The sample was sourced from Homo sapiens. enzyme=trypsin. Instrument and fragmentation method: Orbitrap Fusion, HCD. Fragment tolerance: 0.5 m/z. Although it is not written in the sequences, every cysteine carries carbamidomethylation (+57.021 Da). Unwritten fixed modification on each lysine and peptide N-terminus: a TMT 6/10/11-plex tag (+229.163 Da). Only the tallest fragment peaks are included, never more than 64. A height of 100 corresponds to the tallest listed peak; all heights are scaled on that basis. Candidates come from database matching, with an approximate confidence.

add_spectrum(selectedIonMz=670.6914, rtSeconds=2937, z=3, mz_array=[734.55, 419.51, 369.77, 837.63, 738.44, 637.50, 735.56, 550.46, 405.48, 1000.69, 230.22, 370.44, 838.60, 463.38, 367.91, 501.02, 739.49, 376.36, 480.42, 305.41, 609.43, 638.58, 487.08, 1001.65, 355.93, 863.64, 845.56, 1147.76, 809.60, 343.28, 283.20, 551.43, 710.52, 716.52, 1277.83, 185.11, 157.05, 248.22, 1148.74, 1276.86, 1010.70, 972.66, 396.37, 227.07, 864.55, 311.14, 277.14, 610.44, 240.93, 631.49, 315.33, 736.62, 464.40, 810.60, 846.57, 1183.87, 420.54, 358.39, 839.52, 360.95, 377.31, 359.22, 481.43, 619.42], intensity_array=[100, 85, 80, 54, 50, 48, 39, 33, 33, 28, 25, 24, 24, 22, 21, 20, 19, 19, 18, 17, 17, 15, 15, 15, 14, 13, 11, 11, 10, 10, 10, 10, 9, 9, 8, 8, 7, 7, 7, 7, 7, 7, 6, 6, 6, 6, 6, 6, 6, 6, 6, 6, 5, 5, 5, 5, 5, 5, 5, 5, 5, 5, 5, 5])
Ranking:
- IHEEVYFEPSSSK, 0.99
Modifications: only the fixed ones; Bond coverage: 12 of 12; Species: Homo sapiens; Measured neutral mass: 2009.052 Da; Order not fixed by the main ion series: none
Peak identities:
240.93 b2^2
305.41 b3^2
315.33 a1
343.28 b1
358.39 y1-18
367.91 y5^2
369.77 b4^2
376.36 y1
377.31 y1 13C
419.51 b5^2
463.38 y2
464.40 y2 13C
480.42 b2
481.43 b2 13C
501.02 b6^2
550.46 y3
551.43 y3 13C
609.43 b3
610.44 b3 13C
619.42 y4-18
637.50 y4
638.58 y4 13C
710.52 a4
716.52 y5-18
734.55 y5
735.56 y5 13C
738.44 b4
739.49 b4 13C
837.63 b5
838.60 b5 13C
845.56 y6-18
863.64 y6
864.55 y6 13C
1000.69 b6
1001.65 b6 13C
1010.70 y7
1147.76 b7
1148.74 b7 13C
1276.86 b8